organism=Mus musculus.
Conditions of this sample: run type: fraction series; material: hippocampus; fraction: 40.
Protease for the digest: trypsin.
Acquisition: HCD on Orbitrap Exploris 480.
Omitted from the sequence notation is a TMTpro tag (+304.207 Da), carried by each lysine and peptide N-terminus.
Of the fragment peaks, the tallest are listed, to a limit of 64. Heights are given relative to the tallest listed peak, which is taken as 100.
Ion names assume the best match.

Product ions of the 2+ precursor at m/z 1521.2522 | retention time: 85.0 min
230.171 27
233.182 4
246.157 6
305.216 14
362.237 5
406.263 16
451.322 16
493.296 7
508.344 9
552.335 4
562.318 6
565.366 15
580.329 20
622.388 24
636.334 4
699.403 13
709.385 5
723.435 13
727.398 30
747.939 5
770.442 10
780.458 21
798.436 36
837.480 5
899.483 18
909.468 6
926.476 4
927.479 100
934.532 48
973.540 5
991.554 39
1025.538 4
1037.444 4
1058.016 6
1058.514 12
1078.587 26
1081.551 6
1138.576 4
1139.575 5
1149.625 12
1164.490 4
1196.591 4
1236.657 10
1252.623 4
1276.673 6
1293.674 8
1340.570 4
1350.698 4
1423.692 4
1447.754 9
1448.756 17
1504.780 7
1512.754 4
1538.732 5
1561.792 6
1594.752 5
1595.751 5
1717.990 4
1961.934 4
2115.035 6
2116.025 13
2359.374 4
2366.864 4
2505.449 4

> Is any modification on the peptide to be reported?
No.

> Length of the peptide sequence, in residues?
32 amino acid residues.

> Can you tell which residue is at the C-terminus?
Lysine, K.

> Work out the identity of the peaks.
451.322 y1 +K | 508.344 y2 +G | 565.366 y3 +G | 622.388 y4 +G | 723.435 y5 +T | 780.458 y6 +G | 837.480 y7 +G | 934.532 y8 +P | 991.554 y9 +G | 1078.587 y10 +S | 1149.625 y11 +A | 1236.657 y12 +S | 1293.674 y13 +G | 1350.698 y14 +G | 1447.754 y15 +P | 1504.780 y16 +G | 1561.792 y17 +G | 2115.035 y26 | 1058.016 y26^2+ | 406.263 b1 +T | 493.296 b2 +S | 580.329 b3 +S | 727.398 b4 +F | 798.436 b5 +A | 927.479 b6 +E | 1081.551 b8 +PG | 1138.576 b9 +G | 1252.623 b11 +GG | 1423.692 b14 +GGG | 1594.752 b17 +GGG | 973.540 y9-H2O | 562.318 b3-H2O | 709.385 b4-H2O | 909.468 b6-H2O | 552.335 a3 | 699.403 a4 | 770.442 a5 | 899.483 a6 | 305.216 tag ion | 1058.514 y26^2+ isotope | 1139.575 b9 isotope | 1595.751 b17 isotope | 2116.025 y26 isotope

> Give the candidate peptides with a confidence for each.
TSSFAEPGGGGGGGGGGPGGSASGPGGTGGGK
P(correct): 0.99
Next best: none